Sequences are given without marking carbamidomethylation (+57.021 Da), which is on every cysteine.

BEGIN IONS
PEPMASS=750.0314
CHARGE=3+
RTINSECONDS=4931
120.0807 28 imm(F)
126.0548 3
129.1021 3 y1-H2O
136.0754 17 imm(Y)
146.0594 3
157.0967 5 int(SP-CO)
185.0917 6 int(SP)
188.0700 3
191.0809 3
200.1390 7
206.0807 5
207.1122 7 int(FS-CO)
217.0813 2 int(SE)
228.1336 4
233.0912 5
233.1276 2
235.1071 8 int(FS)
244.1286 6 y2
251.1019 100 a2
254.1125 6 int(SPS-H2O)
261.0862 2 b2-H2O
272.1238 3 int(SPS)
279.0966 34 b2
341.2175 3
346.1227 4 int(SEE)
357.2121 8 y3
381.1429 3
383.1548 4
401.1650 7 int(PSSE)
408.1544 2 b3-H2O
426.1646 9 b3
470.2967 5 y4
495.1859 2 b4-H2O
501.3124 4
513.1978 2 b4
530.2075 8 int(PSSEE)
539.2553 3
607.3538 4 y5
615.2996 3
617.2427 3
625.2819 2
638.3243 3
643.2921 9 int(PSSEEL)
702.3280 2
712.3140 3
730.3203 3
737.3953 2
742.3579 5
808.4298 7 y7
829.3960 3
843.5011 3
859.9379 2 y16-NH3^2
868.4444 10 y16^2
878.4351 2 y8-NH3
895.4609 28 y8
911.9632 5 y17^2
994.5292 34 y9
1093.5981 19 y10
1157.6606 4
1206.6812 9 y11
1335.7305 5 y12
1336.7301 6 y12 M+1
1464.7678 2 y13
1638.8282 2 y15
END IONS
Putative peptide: DYFSPSSEELVVSSNHLLN[Ammonia-loss]K - more likely than not
Observed mass: 2247.072 Da

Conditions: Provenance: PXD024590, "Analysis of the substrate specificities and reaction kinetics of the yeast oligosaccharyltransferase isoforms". The sample was taken from Saccharomyces cerevisiae. Sample conditions: strain: BY4742 derivative; material: purified oligosaccharyltransferase complex; genotype: OST3 complex only (ost6 deletion, OST3 overexpression, OST4-1D4 tag); extract: tryptic peptides, EndoH deglycosylated. The enzyme used for digestion was trypsin. Fragmentation was carried out by HCD, with Q Exactive as the instrument.